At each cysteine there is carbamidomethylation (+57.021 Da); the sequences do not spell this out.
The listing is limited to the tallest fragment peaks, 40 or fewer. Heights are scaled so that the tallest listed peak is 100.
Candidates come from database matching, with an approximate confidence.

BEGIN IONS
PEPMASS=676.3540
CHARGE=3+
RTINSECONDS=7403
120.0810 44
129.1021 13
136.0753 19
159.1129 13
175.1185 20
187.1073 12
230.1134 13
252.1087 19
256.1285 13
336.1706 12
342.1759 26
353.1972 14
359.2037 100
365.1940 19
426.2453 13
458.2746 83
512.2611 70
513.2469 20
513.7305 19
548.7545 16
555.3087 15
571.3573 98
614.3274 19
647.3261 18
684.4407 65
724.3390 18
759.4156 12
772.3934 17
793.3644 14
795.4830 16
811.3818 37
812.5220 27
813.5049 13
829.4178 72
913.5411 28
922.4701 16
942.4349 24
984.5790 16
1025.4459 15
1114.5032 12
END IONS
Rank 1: HNLFPDSMTATQLLVPSR (confident, 99%)
Mods: none; Elemental formula: C89H143N25O27S; Protein: RNA-binding protein 39 (RBM39, Q14498)
Matched peaks: 359.2037 y3+ | 571.3573 y5+ | 458.2746 y4+ | 512.2611 b4+ | 684.4407 y6+ | 120.0810 imm(F) | 811.3818 b7+ | 913.5411 y8+ | 342.1759 y3-NH3+ | 175.1185 y1+ | 513.7305 b9-NH3++ | 365.1940 b3+ | 252.1087 b2+ | 724.3390 b6+ | 795.4830 y7-NH3+ | 984.5790 y9+ | 548.7545 b10-H2O++ | 1025.4459 b9-H2O+ | 793.3644 b7-H2O+ | 230.1134 int TQ | 1114.5032 b10+

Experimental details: Organism of origin: Homo sapiens. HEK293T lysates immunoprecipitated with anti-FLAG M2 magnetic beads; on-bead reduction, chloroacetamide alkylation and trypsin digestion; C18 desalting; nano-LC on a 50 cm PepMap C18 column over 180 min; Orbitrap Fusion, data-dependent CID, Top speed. The sample: strain: HEK293T; material: cells; genotype: 3x-FLAG empty vector; treatment: anti-FLAG pull-down; extract: anti-FLAG immunoprecipitation. The digestion used trypsin. The instrument in this experiment was Orbitrap Fusion; ions were fragmented by HCD.